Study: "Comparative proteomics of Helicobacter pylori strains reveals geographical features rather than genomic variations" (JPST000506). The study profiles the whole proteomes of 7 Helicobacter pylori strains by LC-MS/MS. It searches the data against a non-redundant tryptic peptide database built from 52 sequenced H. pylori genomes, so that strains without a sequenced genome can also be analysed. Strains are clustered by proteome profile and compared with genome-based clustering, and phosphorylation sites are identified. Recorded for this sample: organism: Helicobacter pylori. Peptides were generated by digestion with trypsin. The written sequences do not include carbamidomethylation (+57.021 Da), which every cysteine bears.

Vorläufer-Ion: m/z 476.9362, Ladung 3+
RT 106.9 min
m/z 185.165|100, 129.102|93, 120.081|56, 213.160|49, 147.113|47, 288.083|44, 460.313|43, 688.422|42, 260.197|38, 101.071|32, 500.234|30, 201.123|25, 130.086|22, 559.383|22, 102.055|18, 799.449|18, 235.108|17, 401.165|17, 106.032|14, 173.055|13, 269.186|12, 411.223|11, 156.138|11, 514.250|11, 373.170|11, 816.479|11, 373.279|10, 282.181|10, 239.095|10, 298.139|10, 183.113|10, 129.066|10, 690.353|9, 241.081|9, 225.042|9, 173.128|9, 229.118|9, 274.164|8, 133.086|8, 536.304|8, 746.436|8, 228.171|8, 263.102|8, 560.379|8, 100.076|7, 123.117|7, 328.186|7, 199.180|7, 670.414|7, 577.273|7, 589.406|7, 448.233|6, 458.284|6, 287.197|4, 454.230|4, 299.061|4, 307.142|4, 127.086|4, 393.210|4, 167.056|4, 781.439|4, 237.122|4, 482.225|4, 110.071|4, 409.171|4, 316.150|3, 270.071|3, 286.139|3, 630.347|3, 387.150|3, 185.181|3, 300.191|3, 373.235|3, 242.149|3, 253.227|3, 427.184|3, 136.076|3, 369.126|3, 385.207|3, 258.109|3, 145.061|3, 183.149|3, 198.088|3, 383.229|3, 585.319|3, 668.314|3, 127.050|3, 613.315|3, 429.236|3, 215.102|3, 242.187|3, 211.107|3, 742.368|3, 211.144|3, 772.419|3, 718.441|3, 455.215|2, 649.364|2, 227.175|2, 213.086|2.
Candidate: LVN[Deamidated]GDLQEVSLLK (0.99)
Modified residues: deamidation on N3; Formula: C63H109N15O22; Calculated mass: 1427.7872 Da; Mass error: -0.3 ppm; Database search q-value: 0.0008; Measured neutral mass: 1427.787 Da; Stretches of unproven order: L1-V2
Marked peaks:
* 147.113 = y1
* 260.197 = y2
* 373.279 = y3
* 460.313 = y4
* 559.383 = y5
* 688.422 = y6
* 816.479 = y7
* 213.160 = b2
* 328.186 = b3
* 385.207 = b4
* 500.234 = b5
* 613.315 = b6
* 129.102 = y1-H2O
* 130.086 = y1-NH3
* 242.187 = y2-H2O
* 670.414 = y6-H2O
* 799.449 = y7-NH3
* 482.225 = b5-H2O
* 185.165 = a2
* 300.191 = a3
* 286.139 = internal GDL
* 288.083 = internal N[Deamidated]GD
* 298.139 = internal EVS-H2O
* 316.150 = internal EVS
* 387.150 = internal VN[Deamidated]GD
* 401.165 = internal N[Deamidated]GDL
* 429.236 = internal EVSL
* 101.071 = imm(Q)
* 102.055 = imm(E)